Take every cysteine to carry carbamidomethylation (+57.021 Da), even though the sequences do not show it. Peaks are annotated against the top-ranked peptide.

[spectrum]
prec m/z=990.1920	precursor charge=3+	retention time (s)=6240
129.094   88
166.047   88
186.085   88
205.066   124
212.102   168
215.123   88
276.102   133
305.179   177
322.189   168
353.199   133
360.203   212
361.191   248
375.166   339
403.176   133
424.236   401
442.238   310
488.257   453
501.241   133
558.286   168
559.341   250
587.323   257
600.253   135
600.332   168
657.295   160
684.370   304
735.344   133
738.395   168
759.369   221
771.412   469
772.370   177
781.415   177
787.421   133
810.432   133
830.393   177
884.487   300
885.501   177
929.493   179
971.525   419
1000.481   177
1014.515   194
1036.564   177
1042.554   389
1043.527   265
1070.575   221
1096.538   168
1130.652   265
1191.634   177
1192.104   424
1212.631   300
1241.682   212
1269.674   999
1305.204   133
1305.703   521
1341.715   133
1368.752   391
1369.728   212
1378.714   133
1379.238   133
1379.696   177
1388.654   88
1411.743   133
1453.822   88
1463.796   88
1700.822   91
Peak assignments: {"205.066": "int(M[+15.9949]G)", "276.102": "int(M[+15.9949]GA)", "305.179": "y3", "322.189": "int(LHA)", "424.236": "y4-H2O", "442.238": "y4", "488.257": "b5", "587.323": "b6", "684.370": "y6", "759.369": "b8", "771.412": "y7", "830.393": "b9", "884.487": "y8", "929.493": "b10", "971.525": "y9", "1042.554": "y10", "1191.634": "y24++", "1269.674": "y13", "1305.204": "y27++", "1368.752": "y14", "1369.728": "y28-H2O++", "1378.714": "y28++", "1411.743": "b29++", "1463.796": "y15-H2O"}
Suggested sequence: VIM[+15.9949]GAVGDAVSKIDDLVGGLASLSELHASK
Assignment confidence: 99%
PTMs: oxidation on M3
Theoretical neutral mass: 2967.5587 Da
Error: -1.5 ppm
Backbone bonds with an ion: 17 of 29
Measured neutral mass: 2967.554 Da
Order not fixed by the main ion series: V1-I2, G4-A5, G7-D8, S11-L16, G18-L20, E25-L26, A28-S29

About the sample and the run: The sample comes from Cyprinus carpio. The sample: material: skin mucus; treatment: non-exposed control; group: non-exposed control. Digest: trypsin. The mass spectrometer used for acquisition was TripleTOF 5600.